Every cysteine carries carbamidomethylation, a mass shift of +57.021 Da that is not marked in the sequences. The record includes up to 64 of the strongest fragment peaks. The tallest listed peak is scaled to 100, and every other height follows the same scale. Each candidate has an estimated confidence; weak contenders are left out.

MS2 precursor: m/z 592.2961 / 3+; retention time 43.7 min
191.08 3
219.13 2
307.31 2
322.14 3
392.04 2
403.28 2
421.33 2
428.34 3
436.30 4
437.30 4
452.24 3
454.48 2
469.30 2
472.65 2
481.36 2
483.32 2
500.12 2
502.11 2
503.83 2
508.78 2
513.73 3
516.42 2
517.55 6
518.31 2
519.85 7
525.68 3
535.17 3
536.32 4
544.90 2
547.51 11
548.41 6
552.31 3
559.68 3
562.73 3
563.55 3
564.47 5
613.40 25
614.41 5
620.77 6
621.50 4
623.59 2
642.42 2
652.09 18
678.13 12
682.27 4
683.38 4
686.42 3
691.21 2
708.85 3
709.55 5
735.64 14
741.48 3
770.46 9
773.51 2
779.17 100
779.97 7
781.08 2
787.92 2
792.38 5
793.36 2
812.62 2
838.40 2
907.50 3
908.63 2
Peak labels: 613.40 [y_5+] | 741.48 [y_6+] | 547.51 [y_9++] | 735.64 [y_12++] | 779.17 [y_13++] | 535.17 [b_5+] | 682.27 [b_6+] | 838.40 [b_7+] | 191.08 [a_2+] | 678.13 [y_11++ or b_12-H2O++] | 614.41 [y_5+ M+1]
Putative IDs:
1. SMSDNFRPVQPLNNR | firm, 99%
Molecular formula: C74H119N25O24S; Calculated monoisotopic mass: 1773.8581 Da; Precursor mass error: +4.7 ppm; Order taken from the database: S1-M2, D4-N5, P8-V9, P11-R15

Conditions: Species listed for the study: Mus musculus and Rattus norvegicus. Sample conditions: material: brain membrane fraction; treatment: affinity purification with anti-NRX1-3; method: Orbitrap Elite, CID top10. Proteins were proteolysed with trypsin. These are CID spectra. Expect fragment mass errors of up to 0.5 m/z.